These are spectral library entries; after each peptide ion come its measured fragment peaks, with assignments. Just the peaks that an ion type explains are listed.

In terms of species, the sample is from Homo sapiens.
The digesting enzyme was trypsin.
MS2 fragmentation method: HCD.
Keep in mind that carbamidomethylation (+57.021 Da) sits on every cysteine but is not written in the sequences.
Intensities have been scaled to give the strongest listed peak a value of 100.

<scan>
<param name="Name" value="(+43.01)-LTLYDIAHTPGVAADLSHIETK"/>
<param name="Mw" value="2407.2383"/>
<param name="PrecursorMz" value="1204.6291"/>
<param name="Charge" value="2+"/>
<x>110.071 353.219 371.230 377.205 490.288 493.231 534.293 627.350 649.320 714.381 762.408 827.464 833.439 880.473 937.981 959.988 970.501 971.507 1016.531 1053.544 1071.546 1081.049 1081.552 1084.570 1195.622 1196.117 1337.708 1438.760 1575.814 1576.809 1646.850</x>
<ab>6 8 27 5 9 6 8 5 19 8 10 19 6 10 7 5 16 19 8 5 65 17 28 8 35 100 74 29 18 26 19</ab>
<annotation>"Imm-H" "b3-H2O" "b3" "y3" "y4" "internal TLYD" "b4" "y5" "b5" "y6" "b6" "y7" "b7" "y17(2+)" "y18(2+)" "b18(2+)" "b8" "b8+i" "b19(2+)" "b9-H2O" "b9" "b20(2+)" "b20(2+)+i" "y10" "prec-H2O(2+)" "prec-NH3(2+)" "y13" "y14" "y15" "y15+i" "y16"</annotation>
</scan>
Certainty: secure

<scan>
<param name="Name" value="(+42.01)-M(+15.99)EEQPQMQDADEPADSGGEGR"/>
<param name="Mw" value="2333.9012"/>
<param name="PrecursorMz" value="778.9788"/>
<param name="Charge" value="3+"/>
<x>190.054 226.121 232.142 245.077 259.093 302.100 319.096 369.143 387.152 423.193 448.140 475.227 562.261 576.198 600.242 677.284 748.323 845.377 871.360 880.361 932.352 944.398 974.415 1073.428 1089.444</x>
<ab>46 6 4 6 8 8 11 17 24 38 20 17 9 9 8 9 9 100 6 41 9 9 22 7 8</ab>
<annotation>"b1" "internal QP" "y2" "internal DE" "internal EE" "internal DAD" "b2" "internal EEQ-H2O" "internal EEQ" "y9(2+)" "b3" "y5" "y6" "b4" "internal PQMQD" "y7" "y8" "y9" "y17-H2O(2+)" "y17(2+)" "b7" "y18(2+)" "y10" "y20(2+)" "y11"</annotation>
</scan>
Certainty: secure

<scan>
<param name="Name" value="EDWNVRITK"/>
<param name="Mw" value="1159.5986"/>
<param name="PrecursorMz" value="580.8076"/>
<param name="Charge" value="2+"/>
<x>102.055 129.102 130.086 147.113 159.092 215.140 217.082 227.068 245.077 248.161 361.247 458.777 516.295 517.348 528.178 545.211 571.802 616.418 713.449 730.456 913.465 916.540 1014.540 1031.589</x>
<ab>37 37 30 56 100 13 20 13 18 20 5 15 8 25 5 9 28 21 12 64 5 35 13 11</ab>
<annotation>"a1" "y1-H2O" "y1-NH3" "y1" "Imm-W" "internal IT" "a2" "b2-H2O" "b2" "y2" "y3" "y7(2+)" "y8(2+)" "y4" "b4-NH3" "b4" "prec-H2O(2+)" "y5" "y6-NH3" "y6" "b7" "y7" "y8-NH3" "y8"</annotation>
</scan>
Certainty: secure

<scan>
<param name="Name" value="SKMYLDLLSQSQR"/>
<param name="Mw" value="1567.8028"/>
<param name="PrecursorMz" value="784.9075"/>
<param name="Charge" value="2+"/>
<x>198.124 216.134 303.180 329.166 347.175 605.302 718.387 831.462 946.498 1059.576 1222.646 1353.678</x>
<ab>12 58 14 20 29 60 58 68 100 81 63 64</ab>
<annotation>"b2-H2O" "b2" "y2" "b3-H2O" "b3" "y5" "y6" "y7" "y8" "y9" "y10" "y11"</annotation>
</scan>
Certainty: secure

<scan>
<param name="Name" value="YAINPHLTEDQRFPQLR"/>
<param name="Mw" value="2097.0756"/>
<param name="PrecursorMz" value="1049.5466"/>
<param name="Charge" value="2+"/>
<x>110.072 136.076 157.108 175.119 207.112 226.118 228.134 235.109 235.118 251.150 288.203 348.193 462.237 496.288 513.315 660.383 668.346 679.327 693.321 696.344 761.899 781.434 792.406 809.431 810.421 818.933 819.430 867.443 875.948 876.450 910.482 923.977 927.514 932.487 944.542 1021.504 1039.522 1040.542 1041.038 1041.535 1059.562 1136.539 1137.534 1154.547 1171.597 1272.641 1289.654 1385.714 1438.686 1439.685 1585.749 1586.751 1619.838 1620.836 1923.958</x>
<ab>5 6 2 28 4 3 3 9 10 3 4 6 6 5 21 16 4 4 12 9 4 6 3 13 21 27 33 8 9 11 6 3 19 5 85 5 5 23 70 100 8 3 3 54 4 11 4 9 4 5 4 5 7 8 6</ab>
<annotation>"Imm-H" "Imm-Y" "y1-H2O" "y1" "a2" "internal PQ" "internal IN" "b2" "internal PH" "internal HL" "y2" "b3" "b4" "y4-NH3" "y4" "y5" "a6" "b6-NH3" "internal PHLTED" "b6" "y12-NH3(2+)" "a7" "b7-NH3" "b7" "y13-NH3(2+)" "y13(2+)" "y13(2+)+i" "y14-NH3(2+)" "y14(2+)" "y14(2+)+i" "b8" "y15-NH3(2+)" "y7-NH3" "y15(2+)" "y7" "b9-H2O" "b9" "prec-H2O(2+)" "prec-NH3(2+)" "prec-NH3(2+)+i" "y8" "b10-H2O" "b10-NH3" "b10" "y9-NH3" "y10-NH3" "y10" "y11-NH3" "b12" "b12+i" "b13" "b13+i" "y13-NH3" "y13-NH3+i" "b16"</annotation>
</scan>
Certainty: secure